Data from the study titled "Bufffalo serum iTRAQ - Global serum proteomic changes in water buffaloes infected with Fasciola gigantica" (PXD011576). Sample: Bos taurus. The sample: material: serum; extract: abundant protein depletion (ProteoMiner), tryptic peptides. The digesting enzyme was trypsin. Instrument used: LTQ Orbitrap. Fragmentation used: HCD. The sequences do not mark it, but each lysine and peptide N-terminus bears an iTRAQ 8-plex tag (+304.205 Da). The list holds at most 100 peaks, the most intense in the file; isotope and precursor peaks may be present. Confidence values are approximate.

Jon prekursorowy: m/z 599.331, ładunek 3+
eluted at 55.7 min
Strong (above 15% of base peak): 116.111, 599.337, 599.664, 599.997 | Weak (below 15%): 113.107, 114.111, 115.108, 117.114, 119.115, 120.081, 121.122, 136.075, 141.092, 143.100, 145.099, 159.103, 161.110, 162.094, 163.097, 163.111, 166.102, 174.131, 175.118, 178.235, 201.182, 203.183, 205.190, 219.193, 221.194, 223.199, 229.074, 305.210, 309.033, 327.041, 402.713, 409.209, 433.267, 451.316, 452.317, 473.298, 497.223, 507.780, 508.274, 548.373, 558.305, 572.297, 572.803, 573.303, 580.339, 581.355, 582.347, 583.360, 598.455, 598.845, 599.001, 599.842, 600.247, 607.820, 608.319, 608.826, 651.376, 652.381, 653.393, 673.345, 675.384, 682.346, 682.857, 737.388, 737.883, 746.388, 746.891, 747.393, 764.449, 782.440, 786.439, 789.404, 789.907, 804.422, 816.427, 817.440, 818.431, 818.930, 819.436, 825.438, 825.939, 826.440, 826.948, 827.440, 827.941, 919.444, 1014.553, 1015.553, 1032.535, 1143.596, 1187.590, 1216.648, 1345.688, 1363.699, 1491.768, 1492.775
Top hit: QFAILDEAMK with a sodium ion in place of a proton (+21.982 Da) (unlocalised)
Certainty: probable
Other candidates: none
Taxon: Bos taurus
Neutral mass: 1794.971 Da
Annotation: 451.32 [y1] | 582.35 [y2] | 653.39 [y3] | 782.44 [y4] | 919.44 [y5] | 1032.54 [y6] | 1216.65 [y8] | 1363.70 [y9] | 433.27 [b1] | 580.34 [b2] | 651.38 [b3] | 764.45 [b4] | 1014.55 [b6] | 1143.60 [b7] | 1345.69 [b9] | 673.35 [y9-H2O(2+)] | 305.21 [whole tag] | 113.11 [reporter ion] | 114.11 [reporter ion] | 115.11 [reporter ion] | 116.11 [reporter ion] | 117.11 [reporter ion] | 119.12 [reporter ion] | 121.12 [reporter ion] | 452.32 [y1 iso1] | 652.38 [b3 iso1] | 1015.55 [b6 iso1]